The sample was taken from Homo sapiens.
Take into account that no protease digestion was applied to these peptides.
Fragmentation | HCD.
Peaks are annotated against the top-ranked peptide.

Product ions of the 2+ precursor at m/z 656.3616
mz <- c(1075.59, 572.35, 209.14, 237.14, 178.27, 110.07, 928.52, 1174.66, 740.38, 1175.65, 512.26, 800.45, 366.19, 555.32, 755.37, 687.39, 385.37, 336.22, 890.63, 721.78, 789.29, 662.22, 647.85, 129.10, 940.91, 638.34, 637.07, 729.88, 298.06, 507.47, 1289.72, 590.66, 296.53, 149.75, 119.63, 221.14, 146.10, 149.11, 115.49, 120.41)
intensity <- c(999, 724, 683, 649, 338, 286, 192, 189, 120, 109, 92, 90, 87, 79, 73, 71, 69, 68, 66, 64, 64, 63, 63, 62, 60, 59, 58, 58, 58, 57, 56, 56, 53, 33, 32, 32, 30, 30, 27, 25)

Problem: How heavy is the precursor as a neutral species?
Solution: From (m/z − 1.00728) × 2 we get 1310.709 Da.

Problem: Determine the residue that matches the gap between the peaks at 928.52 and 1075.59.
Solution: The observed gap, 147.07, agrees with the residue mass of phenylalanine (F), 147.07.

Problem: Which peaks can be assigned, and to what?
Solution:
ion	m/z
imm H	110.07
a2+	209.14
b2+	237.14
b3-H2O+	366.19
b4+	512.26
y5-NH3+	555.32
y5+	572.35
precursor-NH3++	647.85
y6+	687.39
b6+	740.38
y7+	800.45
y8+	928.52
y9+	1075.59
y10+	1174.66

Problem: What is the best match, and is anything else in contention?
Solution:
  HVFQIDPATKR	99%